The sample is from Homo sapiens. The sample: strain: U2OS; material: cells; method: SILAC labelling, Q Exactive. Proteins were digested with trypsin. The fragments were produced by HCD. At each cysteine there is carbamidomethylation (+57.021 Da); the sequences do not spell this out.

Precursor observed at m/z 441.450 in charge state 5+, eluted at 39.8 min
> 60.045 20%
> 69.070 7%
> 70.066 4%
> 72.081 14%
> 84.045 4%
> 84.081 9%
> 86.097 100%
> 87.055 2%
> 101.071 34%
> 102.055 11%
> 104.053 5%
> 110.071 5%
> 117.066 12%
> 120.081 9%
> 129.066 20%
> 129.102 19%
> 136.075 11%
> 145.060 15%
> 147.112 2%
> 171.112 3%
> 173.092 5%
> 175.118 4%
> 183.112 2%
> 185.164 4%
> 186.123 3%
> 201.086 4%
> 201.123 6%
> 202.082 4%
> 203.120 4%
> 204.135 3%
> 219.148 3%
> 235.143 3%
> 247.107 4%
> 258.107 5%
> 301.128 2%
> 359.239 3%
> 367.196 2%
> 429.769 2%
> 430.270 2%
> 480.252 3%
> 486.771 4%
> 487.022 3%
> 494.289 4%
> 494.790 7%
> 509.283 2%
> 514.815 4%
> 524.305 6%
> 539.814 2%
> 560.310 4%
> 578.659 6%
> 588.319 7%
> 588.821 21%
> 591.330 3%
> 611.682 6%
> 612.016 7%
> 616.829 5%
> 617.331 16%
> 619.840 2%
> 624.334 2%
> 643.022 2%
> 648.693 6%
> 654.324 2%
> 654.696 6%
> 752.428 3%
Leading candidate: IGAEVYHNLKNVIKEKYGK [0.99]
Modified residues: none
Formula: C101H163N27O28
Monoisotopic mass: 2202.2161 Da
Neutral mass: 2202.214 Da
Order not fixed by the main ion series: I1-G2, H7-K10, N11-I13, E15-K16
Fragment ions:
> 60.045 20% ?
> 69.070 7% ?
> 70.066 4% ?
> 72.081 14% immonium V
> 84.045 4% immonium E-H2O
> 84.081 9% immonium K-NH3
> 86.097 100% immonium L/I
> 87.055 2% immonium N
> 101.071 34% ?
> 102.055 11% immonium E
> 104.053 5% ?
> 110.071 5% immonium H
> 117.066 12% ?
> 120.081 9% ?
> 129.066 20% ?
> 129.102 19% y1-H2O
> 136.075 11% immonium Y
> 145.060 15% ?
> 147.112 2% y1
> 171.112 3% b2
> 173.092 5% ?
> 175.118 4% ?
> 183.112 2% ?
> 185.164 4% ?
> 186.123 3% y2-H2O
> 201.086 4% ?
> 201.123 6% ?
> 202.082 4% ?
> 203.120 4% ?
> 204.135 3% y2
> 219.148 3% ?
> 235.143 3% ?
> 247.107 4% ?
> 258.107 5% internal GAE
> 301.128 2% ?
> 359.239 3% ?
> 367.196 2% y3
> 429.769 2% ?
> 430.270 2% ?
> 480.252 3% ?
> 486.771 4% ?
> 487.022 3% ?
> 494.289 4% ?
> 494.790 7% ?
> 509.283 2% ?
> 514.815 4% ?
> 524.305 6% y13 3+
> 539.814 2% y9 2+
> 560.310 4% ?
> 578.659 6% y14 3+
> 588.319 7% ?
> 588.821 21% ?
> 591.330 3% ?
> 611.682 6% y15 3+
> 612.016 7% y15 3+ isotope
> 616.829 5% ?
> 617.331 16% ?
> 619.840 2% ?
> 624.334 2% y5
> 643.022 2% ?
> 648.693 6% ?
> 654.324 2% ?
> 654.696 6% y16 3+
> 752.428 3% y6